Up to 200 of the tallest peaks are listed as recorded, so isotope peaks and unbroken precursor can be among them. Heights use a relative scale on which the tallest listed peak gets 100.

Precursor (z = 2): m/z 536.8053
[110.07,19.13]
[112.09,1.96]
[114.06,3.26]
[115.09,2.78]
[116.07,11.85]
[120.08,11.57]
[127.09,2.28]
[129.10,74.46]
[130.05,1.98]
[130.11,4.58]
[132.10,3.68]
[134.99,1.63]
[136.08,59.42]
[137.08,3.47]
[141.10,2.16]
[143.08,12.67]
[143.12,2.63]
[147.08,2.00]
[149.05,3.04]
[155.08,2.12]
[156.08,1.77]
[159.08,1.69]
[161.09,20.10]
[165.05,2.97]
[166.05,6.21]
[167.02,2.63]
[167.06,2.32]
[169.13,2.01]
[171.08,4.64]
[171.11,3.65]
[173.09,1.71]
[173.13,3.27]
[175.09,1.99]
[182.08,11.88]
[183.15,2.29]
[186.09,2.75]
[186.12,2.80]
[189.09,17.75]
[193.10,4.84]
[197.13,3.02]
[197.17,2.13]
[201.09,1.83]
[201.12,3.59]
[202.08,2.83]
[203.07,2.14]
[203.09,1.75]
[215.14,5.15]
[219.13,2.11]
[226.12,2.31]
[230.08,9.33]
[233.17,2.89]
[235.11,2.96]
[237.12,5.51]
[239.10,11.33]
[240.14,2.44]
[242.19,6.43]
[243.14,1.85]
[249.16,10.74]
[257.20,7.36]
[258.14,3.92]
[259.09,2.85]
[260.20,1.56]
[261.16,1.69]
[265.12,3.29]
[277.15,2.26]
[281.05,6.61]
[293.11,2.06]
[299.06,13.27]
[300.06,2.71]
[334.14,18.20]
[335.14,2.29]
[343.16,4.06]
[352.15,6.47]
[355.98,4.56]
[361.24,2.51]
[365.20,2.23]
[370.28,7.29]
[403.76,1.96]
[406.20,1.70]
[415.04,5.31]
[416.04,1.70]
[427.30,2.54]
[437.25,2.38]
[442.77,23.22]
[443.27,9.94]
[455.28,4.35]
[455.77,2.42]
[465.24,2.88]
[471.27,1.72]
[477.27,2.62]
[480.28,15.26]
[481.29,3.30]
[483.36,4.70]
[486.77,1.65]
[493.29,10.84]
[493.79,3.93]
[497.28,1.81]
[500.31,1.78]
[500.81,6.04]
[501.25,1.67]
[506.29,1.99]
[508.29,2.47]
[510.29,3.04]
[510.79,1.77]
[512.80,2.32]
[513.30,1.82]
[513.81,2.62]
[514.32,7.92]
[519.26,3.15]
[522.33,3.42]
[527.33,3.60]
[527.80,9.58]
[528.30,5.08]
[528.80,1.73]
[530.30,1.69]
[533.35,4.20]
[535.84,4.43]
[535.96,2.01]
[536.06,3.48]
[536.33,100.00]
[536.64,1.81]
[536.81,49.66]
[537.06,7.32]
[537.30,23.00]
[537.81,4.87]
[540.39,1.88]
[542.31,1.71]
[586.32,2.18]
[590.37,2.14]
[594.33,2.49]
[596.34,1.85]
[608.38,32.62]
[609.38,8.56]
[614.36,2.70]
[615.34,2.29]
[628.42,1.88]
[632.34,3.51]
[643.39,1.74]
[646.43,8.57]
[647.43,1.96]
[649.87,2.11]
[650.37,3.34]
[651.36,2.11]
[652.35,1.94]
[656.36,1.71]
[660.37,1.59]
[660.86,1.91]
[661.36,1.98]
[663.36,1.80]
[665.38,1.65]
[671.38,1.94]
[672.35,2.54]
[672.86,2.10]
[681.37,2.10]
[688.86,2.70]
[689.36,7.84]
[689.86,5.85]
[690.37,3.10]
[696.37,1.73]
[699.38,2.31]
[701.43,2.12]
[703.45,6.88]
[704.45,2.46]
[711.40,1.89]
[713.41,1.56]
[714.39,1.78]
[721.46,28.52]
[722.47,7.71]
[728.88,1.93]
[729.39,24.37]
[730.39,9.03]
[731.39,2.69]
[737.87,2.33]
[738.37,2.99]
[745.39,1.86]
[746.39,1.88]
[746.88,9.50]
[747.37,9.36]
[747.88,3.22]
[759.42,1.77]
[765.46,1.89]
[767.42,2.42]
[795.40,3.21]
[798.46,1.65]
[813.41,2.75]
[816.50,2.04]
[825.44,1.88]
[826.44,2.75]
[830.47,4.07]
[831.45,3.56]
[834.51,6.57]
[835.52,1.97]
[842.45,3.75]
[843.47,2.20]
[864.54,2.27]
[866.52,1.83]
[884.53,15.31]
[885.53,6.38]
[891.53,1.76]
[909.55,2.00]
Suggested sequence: STYIKKIGY
Confidence in the match: almost certain, 99%
Mods: none; Molecular formula: C51H81N11O14; Calculated monoisotopic mass: 1071.5964 Da; Share of listed intensity explained: 31%; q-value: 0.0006; Order not shown by the fragments: K6-I7
Annotated peaks:
- Y immonium, 136.08
- y5, 608.38
- y6, 721.46
- y7 2+, 442.77
- a2, 161.09
- b3-H2O, 334.14
- b2, 189.09
- y7, 884.53
- y4, 480.28
- y1, 182.08
- y2, 239.10
- y8 2+, 493.29
- y7 2+ isotope, 443.27
- parent-H2O 2+, 527.80
- y5 isotope, 609.38
- y6 isotope, 722.47
- int IKK, 370.28
- b7, 834.51
- b3, 352.15
- y7 isotope, 885.53
- parent-H2O 2+ isotope, 528.30
- int IKKI, 483.36
- b2-H2O, 171.08
- y8 2+ isotope, 493.79
- Y immonium isotope, 137.08
- y4 isotope, 481.29
- b4, 465.24
- int KKIG, 427.30
- y6 2+, 361.24
- b3-H2O isotope, 335.14
- b7-H2O, 816.50
- b8, 891.53
- parent-H2O 2+ 2nd isotope, 528.80

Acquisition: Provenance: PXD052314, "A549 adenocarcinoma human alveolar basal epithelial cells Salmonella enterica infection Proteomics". Species listed for the study: Escherichia coli and Homo sapiens. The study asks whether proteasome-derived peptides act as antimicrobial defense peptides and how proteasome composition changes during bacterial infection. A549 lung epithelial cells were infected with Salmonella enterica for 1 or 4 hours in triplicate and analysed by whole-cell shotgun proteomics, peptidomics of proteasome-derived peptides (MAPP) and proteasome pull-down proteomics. Conditions of this sample: strain: A549; material: cells. A protease was not used on the sample before the peptides were measured. Instrument and fragmentation method: Orbitrap Exploris 480, HCD.